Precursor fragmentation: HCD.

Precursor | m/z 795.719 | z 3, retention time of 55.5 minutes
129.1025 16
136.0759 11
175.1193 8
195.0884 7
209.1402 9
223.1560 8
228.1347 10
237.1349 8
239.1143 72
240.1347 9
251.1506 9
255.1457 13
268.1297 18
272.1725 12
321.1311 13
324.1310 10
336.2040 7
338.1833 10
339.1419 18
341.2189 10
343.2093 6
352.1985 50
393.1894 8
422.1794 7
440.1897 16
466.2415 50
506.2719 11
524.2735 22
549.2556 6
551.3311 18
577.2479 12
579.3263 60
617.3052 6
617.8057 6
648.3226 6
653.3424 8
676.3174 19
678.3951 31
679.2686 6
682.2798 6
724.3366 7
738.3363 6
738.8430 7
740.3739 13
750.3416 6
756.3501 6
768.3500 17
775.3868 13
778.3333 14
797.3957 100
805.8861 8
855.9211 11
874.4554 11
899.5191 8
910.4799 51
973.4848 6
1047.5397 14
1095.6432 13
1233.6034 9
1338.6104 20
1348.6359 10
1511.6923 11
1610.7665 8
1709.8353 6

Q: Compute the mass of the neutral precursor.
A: 2384.135 Da; that is (m/z − 1.00728) times 3.

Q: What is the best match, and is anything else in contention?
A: SNHTHVVVYDGEHLGSFYAPR, confident, 99%

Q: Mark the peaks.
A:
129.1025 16 ?
136.0759 11 imm. Y
175.1193 8 y1+
195.0884 7 ?
209.1402 9 internal HV-CO
223.1560 8 internal HL-CO
228.1347 10 ?
237.1349 8 internal HV
239.1143 72 internal HT
240.1347 9 ?
251.1506 9 internal HL
255.1457 13 y2-NH3+
268.1297 18 ?
272.1725 12 y2+
321.1311 13 b3-H2O+
324.1310 10 internal GEH
336.2040 7 internal HVV
338.1833 10 internal THV
339.1419 18 b3+
341.2189 10 ?
343.2093 6 y3+
352.1985 50 ?
393.1894 8 ?
422.1794 7 b4-H2O+
440.1897 16 b4+
466.2415 50 ?
506.2719 11 y4+
524.2735 22 y9++
549.2556 6 a5+
551.3311 18 ?
577.2479 12 b5+
579.3263 60 ?
617.3052 6 y11++
617.8057 6 y11++ isotope
648.3226 6 a6+
653.3424 8 y5+
676.3174 19 b6+
678.3951 31 ?
679.2686 6 ?
682.2798 6 ?
724.3366 7 ?
738.3363 6 b13++
738.8430 7 b13++ isotope
740.3739 13 y6+
750.3416 6 ?
756.3501 6 y13++
768.3500 17 ?
775.3868 13 b7+
778.3333 14 ?
797.3957 100 y7+
805.8861 8 y14++
855.9211 11 ?
874.4554 11 b8+
899.5191 8 ?
910.4799 51 y8+
973.4848 6 y17++
1047.5397 14 y9+
1095.6432 13 ?
1233.6034 9 y11+
1338.6104 20 b12+
1348.6359 10 y12+
1511.6923 11 y13+
1610.7665 8 y14+
1709.8353 6 y15+